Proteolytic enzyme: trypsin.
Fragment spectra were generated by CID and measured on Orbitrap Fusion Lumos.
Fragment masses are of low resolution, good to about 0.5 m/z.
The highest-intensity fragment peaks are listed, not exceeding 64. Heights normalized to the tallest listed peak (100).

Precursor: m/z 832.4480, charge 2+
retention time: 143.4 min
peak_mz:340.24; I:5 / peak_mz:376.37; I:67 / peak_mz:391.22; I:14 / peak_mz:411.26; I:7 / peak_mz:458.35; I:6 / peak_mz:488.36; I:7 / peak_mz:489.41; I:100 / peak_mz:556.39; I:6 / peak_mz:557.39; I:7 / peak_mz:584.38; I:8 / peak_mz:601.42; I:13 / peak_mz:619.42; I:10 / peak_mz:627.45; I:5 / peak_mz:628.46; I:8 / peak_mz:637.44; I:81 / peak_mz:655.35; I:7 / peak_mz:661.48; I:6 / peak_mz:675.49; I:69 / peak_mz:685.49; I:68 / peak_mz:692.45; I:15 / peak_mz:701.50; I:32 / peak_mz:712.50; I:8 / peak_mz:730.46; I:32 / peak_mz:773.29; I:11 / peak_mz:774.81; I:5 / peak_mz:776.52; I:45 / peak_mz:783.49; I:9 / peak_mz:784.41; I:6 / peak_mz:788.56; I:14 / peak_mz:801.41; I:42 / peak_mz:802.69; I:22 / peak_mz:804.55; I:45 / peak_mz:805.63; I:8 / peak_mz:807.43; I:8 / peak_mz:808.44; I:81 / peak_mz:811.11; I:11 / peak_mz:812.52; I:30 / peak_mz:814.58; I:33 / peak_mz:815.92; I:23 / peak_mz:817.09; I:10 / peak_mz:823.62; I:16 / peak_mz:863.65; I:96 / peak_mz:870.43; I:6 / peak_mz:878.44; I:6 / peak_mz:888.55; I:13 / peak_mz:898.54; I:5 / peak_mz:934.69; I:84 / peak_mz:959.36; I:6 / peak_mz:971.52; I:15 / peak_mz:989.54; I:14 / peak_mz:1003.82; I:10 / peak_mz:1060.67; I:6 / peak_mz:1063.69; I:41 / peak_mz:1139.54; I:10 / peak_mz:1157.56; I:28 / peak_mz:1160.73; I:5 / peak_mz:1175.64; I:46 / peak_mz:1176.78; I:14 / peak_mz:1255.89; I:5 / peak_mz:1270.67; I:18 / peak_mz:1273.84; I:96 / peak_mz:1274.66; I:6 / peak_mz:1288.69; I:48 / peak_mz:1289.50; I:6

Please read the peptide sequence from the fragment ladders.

The uncharged mass of the precursor at m/z 832.4480 (2+) is 1662.881 Da.

y series read C-terminus first; origin at water plus a proton (19.018):
y1 376.37: +357.35 = K(+229.16)
y2 489.41: +113.04 = L/I
y3 675.49: +186.08 = W
y4 776.52: +101.03 = T
y5 863.65: +87.13 = S
y6 934.69: +71.04 = A
y7 1063.69: +129.00 = E
y8 1176.78: +113.09 = L/I
y9 1273.84: +97.06 = P
What is left from the last y ion to MH+: 390.05 = an open gap

Reading the b ions from the N-terminus, with a proton (1.007) as the start:
b(n) 391.22: +390.21 = an open gap
b(n) 488.36: +97.14 = P
b(n) 601.42: +113.06 = L/I
b(n) 730.46: +129.04 = E
b(n) 801.41: +70.95 = A
b(n) 888.55: +87.14 = S
b(n) 989.54: +100.99 = T
b(n) 1175.64: +186.10 = W
b(n) 1288.69: +113.05 = L/I
From the last b ion to the whole peptide (MH+ - H2O): 357.19 = K(+229.16)

Partial sequence: <gap 390.21>PLEASTWLK[+229.1629]. Mass does not tell L from I, so L stands for either.

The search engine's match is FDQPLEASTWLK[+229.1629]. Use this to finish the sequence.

390.21 Da is FDQ, whose residues add up to 390.154.
Calculated mass 1662.882 Da; observed 1662.881 Da.

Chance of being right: 99%
Matched peaks: y1 = 376.37 | b3 = 391.22 | b4 = 488.36 | y2 = 489.41 | b5-NH3 = 584.38 | b5 = 601.42 | y9-H2O++ = 628.46 | y9++ = 637.44 | y3 = 675.49 | y10-H2O++ = 692.45 | y10++ = 701.50 | b6-H2O = 712.50 | b6 = 730.46 | y4 = 776.52 | b7-H2O = 783.49 | b7 = 801.41 | precursor-H2O++ = 823.62 | y5 = 863.65 | b8-H2O = 870.43 | b8 = 888.55 | y6 = 934.69 | b9-H2O = 971.52 | b9 = 989.54 | y7 = 1063.69 | b10-H2O = 1157.56 | b10 = 1175.64 | y8 = 1176.78 | y9-H2O = 1255.89 | b11-H2O = 1270.67 | y9 = 1273.84 | y9 isotope = 1274.66 | b11 = 1288.69 | b11 isotope = 1289.50